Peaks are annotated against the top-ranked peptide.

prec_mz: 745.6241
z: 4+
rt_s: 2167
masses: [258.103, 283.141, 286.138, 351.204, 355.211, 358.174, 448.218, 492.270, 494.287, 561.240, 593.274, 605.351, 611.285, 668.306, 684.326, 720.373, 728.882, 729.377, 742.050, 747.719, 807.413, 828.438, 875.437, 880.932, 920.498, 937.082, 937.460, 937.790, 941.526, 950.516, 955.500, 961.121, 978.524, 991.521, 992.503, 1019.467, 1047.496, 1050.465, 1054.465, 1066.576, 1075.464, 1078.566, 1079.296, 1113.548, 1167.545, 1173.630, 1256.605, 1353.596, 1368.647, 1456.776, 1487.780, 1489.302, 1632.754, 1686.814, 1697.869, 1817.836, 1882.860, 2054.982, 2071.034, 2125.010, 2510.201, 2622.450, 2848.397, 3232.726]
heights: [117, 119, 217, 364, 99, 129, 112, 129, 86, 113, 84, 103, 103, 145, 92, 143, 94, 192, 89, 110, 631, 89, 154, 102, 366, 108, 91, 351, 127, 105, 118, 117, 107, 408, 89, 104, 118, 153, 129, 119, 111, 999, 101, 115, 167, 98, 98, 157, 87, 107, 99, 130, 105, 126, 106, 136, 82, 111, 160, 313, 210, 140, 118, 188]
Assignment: no confident match

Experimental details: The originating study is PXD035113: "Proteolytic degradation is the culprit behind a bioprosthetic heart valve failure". The sample was taken from Homo sapiens. Enzyme used for proteolysis: trypsin. The data come from maXis.